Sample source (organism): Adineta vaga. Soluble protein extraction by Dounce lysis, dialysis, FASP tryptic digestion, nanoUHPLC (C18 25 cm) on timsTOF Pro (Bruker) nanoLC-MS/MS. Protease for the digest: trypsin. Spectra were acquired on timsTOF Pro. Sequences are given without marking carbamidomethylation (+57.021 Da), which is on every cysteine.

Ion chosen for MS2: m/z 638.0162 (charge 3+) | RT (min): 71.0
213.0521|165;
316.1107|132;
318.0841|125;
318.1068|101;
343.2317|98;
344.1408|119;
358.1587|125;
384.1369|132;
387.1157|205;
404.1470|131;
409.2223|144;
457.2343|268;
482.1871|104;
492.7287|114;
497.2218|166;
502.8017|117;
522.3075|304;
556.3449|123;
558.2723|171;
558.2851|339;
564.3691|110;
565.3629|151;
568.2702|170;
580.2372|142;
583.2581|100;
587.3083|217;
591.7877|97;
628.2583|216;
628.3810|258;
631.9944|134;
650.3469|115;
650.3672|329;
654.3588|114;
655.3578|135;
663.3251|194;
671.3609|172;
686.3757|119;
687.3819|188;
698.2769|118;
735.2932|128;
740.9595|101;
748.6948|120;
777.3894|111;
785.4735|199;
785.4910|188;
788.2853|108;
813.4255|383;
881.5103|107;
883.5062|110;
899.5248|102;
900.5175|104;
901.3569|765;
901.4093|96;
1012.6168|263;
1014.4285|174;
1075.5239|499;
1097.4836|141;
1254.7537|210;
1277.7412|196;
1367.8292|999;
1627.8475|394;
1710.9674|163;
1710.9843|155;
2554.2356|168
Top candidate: DSDNIIELLNTKPNVVK, probability 0.90
PTMs: none
Molecular formula: C83H142N22O29
Error: -2.4 ppm
Explained intensity: 17%
Bonds covered: 7 of 16
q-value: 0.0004
Precursor neutral mass: 1911.027 Da
Order taken from the database: D1-N4, E7-L8, T11-K12, P13-K17
What each peak is:
y(5)	556.3449
y(13)²⁺	740.9595
y(7)	785.4910
y(8)-H2O	881.5103
y(8)	899.5248
y(9)	1012.6168
y(11)	1254.7537
y(12)	1367.8292